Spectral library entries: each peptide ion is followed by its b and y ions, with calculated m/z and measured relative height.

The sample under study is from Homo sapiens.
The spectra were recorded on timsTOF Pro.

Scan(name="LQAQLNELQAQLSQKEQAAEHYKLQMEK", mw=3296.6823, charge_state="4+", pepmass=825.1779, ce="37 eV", msms={441.25: (48, "b(4)"), 535.25: (22, "y(4)"), 554.33: (25, "b(5)"), 797.42: (100, "b(7)"), 802.89: (77, "y(13)^2+"), 866.94: (64, "y(14)^2+"), 939.50: (31, "y(7)"), 974.48: (41, "y(16)^2+"), 1031.03: (35, "y(17)^2+"), 1095.05: (76, "y(18)^2+"), 1130.57: (87, "y(19)^2+"), 1251.14: (62, "y(21)^2+")})

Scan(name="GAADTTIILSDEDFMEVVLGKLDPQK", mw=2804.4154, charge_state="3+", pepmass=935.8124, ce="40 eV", msms={372.22: (58, "y(3)"), 416.18: (63, "b(5)"), 517.23: (62, "b(6)"), 600.34: (59, "y(5)"), 630.31: (33, "b(7)"), 743.39: (57, "b(8)"), 752.42: (99, "y(13)^2+"), 785.45: (78, "y(7)"), 809.93: (100, "y(14)^2+"), 856.48: (51, "b(9)"), 898.54: (31, "y(8)"), 931.96: (61, "y(16)^2+"), 975.48: (52, "y(17)^2+"), 997.60: (53, "y(9)"), 1032.02: (77, "y(18)^2+"), 1088.56: (32, "y(19)^2+"), 1103.55: (44, "b(21)^2+"), 1195.63: (79, "y(21)^2+"), 1503.82: (20, "y(13)"), 1618.85: (16, "y(14)")})

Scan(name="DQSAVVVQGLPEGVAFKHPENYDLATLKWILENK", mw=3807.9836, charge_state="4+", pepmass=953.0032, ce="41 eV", msms={244.09: (61, "b(2)"), 402.16: (100, "b(4)"), 501.23: (72, "b(5)"), 503.28: (32, "y(4)"), 600.30: (44, "b(6)"), 616.37: (44, "y(5)"), 699.37: (61, "b(7)"), 827.43: (28, "b(8)"), 863.46: (74, "b(17)^2+"), 884.45: (34, "b(9)"), 930.54: (57, "y(7)"), 974.01: (46, "y(16)^2+"), 997.53: (27, "b(10)"), 1042.54: (22, "y(17)^2+"), 1043.62: (22, "y(8)"), 1215.64: (43, "y(20)^2+"), 1293.69: (41, "y(22)^2+"), 1297.65: (39, "b(24)^2+"), 1406.74: (43, "y(24)^2+"), 1555.82: (31, "y(27)^2+")})

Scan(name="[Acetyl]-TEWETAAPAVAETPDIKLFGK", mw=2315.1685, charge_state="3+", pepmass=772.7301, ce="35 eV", msms={351.20: (9, "y(3)"), 459.19: (40, "b(3)"), 459.28: (49, "y(8)^2+"), 464.29: (24, "y(4)"), 588.23: (43, "b(4)"), 592.38: (27, "y(5)"), 609.84: (38, "y(11)^2+"), 689.28: (28, "b(5)"), 694.89: (54, "y(13)^2+"), 705.47: (45, "y(6)"), 743.42: (44, "y(14)^2+"), 760.31: (31, "b(6)"), 778.94: (42, "y(15)^2+"), 814.46: (100, "y(16)^2+"), 820.49: (11, "y(7)"), 864.98: (38, "y(17)^2+"), 917.55: (29, "y(8)"), 929.50: (33, "y(18)^2+"), 1018.59: (15, "y(9)"), 1022.54: (32, "y(19)^2+"), 1147.64: (9, "y(10)"), 1218.67: (26, "y(11)"), 1485.83: (20, "y(14)")})

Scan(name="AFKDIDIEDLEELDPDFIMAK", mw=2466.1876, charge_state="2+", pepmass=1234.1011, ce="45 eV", msms={462.23: (86, "b(4)"), 609.34: (65, "y(5)"), 690.35: (100, "b(6)"), 803.43: (90, "b(7)"), 821.42: (58, "y(7)"), 936.45: (53, "y(8)"), 1047.50: (92, "b(9)")})

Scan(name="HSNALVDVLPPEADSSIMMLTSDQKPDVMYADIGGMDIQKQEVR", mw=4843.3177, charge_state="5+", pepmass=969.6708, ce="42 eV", msms={311.67: (92, "b(6)^2+"), 410.18: (83, "b(4)"), 418.72: (100, "b(8)^2+"), 523.26: (51, "b(5)"), 531.29: (81, "y(4)"), 622.33: (33, "b(6)"), 737.36: (39, "b(7)"), 744.88: (77, "y(13)^2+"), 787.44: (48, "y(6)"), 836.43: (58, "b(8)"), 949.51: (71, "b(9)"), 976.98: (75, "y(17)^2+"), 1034.50: (97, "y(18)^2+"), 1083.02: (83, "y(19)^2+"), 1260.64: (20, "y(11)")})

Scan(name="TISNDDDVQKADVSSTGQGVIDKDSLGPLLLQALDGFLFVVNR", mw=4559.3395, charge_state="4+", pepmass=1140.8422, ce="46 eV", msms={388.23: (100, "y(3)"), 747.45: (64, "y(6)"), 951.54: (28, "y(8)"), 1036.60: (14, "y(19)^2+"), 1179.65: (74, "y(10)")})

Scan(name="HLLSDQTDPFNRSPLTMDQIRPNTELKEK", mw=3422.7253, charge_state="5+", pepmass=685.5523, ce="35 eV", msms={251.15: (88, "b(2)"), 566.29: (58, "b(5)"), 646.38: (83, "y(5)"), 678.39: (79, "y(11)^2+"), 694.35: (61, "b(6)"), 735.90: (57, "y(12)^2+"), 756.37: (44, "b(13)^2+"), 801.42: (76, "y(13)^2+"), 851.94: (100, "y(14)^2+"), 910.43: (43, "b(8)"), 957.01: (10, "y(16)^2+"), 958.52: (57, "y(8)"), 977.48: (66, "b(17)^2+")})

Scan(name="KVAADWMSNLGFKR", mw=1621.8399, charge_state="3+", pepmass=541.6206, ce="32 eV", msms={411.24: (93, "y(7)^2+"), 450.28: (35, "y(3)"), 476.76: (57, "y(8)^2+"), 485.27: (37, "b(5)"), 507.30: (100, "y(4)"), 671.35: (60, "b(6)"), 698.35: (66, "y(12)^2+"), 734.43: (49, "y(6)"), 802.39: (33, "b(7)"), 821.46: (37, "y(7)"), 952.50: (29, "y(8)")})

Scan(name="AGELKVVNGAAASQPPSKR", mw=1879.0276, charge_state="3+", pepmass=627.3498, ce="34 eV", msms={390.25: (63, "y(3)"), 400.22: (60, "y(7)^2+"), 470.27: (27, "b(10)^2+"), 487.30: (55, "y(4)"), 499.29: (36, "b(5)"), 584.35: (100, "y(5)"), 598.36: (28, "b(6)"), 697.38: (12, "b(15)^2+"), 697.42: (45, "b(7)"), 712.41: (26, "y(6)"), 799.44: (29, "y(7)"), 870.48: (6, "y(8)"), 941.52: (41, "y(9)")})

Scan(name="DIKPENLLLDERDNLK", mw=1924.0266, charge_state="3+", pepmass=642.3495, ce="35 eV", msms={387.71: (90, "y(6)^2+"), 462.26: (75, "b(8)^2+"), 558.31: (66, "y(9)^2+"), 583.31: (40, "b(5)"), 645.37: (34, "y(5)"), 671.87: (22, "y(11)^2+"), 697.35: (26, "b(6)"), 736.39: (82, "y(12)^2+"), 774.41: (62, "y(6)"), 784.92: (100, "y(13)^2+"), 810.44: (23, "b(7)"), 889.44: (51, "y(7)"), 1002.52: (73, "y(8)"), 1036.60: (46, "b(9)"), 1115.61: (62, "y(9)")})

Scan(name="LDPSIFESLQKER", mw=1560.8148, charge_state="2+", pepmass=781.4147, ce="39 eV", msms={304.16: (84, "y(2)"), 326.17: (62, "b(3)"), 413.20: (76, "b(4)"), 432.26: (77, "y(3)"), 526.29: (40, "b(5)"), 560.32: (44, "y(4)"), 673.36: (100, "b(6)"), 673.40: (52, "y(5)"), 760.43: (52, "y(6)"), 889.47: (51, "y(7)"), 1036.54: (52, "y(8)"), 1149.63: (25, "y(9)"), 1236.66: (18, "y(10)"), 1333.71: (37, "y(11)")})

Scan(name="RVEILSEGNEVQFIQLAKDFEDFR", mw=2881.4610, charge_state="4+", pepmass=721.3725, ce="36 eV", msms={322.19: (36, "y(2)"), 349.71: (51, "b(6)^2+"), 385.22: (45, "b(3)"), 437.21: (55, "y(3)"), 498.30: (88, "b(4)"), 564.29: (60, "b(10)^2+"), 611.39: (100, "b(5)"), 677.85: (55, "b(12)^2+"), 691.36: (65, "y(11)^2+"), 698.42: (20, "b(6)"), 713.33: (11, "y(5)"), 764.89: (59, "y(12)^2+"), 827.46: (38, "b(7)"), 828.35: (73, "y(6)"), 828.92: (64, "y(13)^2+"), 878.46: (48, "y(14)^2+"), 884.48: (36, "b(8)"), 956.45: (30, "y(7)"), 998.53: (27, "b(9)"), 1000.00: (78, "y(16)^2+"), 1027.48: (51, "y(8)"), 1028.51: (60, "y(17)^2+"), 1127.57: (57, "b(10)"), 1268.63: (35, "y(10)")})